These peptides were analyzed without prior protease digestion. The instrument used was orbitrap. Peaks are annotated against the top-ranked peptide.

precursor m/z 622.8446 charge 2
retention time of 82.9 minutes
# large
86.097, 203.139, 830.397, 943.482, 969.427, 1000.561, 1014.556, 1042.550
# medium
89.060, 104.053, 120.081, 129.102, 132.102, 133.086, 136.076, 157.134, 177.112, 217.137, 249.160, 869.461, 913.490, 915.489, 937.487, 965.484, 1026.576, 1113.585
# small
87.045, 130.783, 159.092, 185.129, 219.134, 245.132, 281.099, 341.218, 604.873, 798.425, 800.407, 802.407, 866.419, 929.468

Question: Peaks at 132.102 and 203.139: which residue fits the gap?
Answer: The spacing comes out at 71.037. That corresponds to alanine (A), residue mass 71.037.

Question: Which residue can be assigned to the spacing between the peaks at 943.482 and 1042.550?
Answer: Taking the difference yields 99.068, in agreement with valine (V), residue mass 99.068.

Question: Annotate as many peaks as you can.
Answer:
132.10,y1
203.14,y2
1000.56,y9
245.13,b2
830.40,b7
943.48,b8
1042.55,b9
1113.59,b10
185.13,y2-H2O
217.14,a2
802.41,a7
915.49,a8
1014.56,a9
341.22,internal GALV
86.10,imm L/I
104.05,imm M
159.09,imm W

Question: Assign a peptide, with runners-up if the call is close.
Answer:
- MIWDRGALVAI 99%

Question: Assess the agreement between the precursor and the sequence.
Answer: Error in ppm: -0.1 (calculated m/z 622.8446).

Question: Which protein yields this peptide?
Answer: Thiopurine S-methyltransferase (TPMT, P51580), residues 148 to 158.

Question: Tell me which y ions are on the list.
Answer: y1, y2 and y9.

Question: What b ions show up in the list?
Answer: b2, b7, b8, b9 and b10.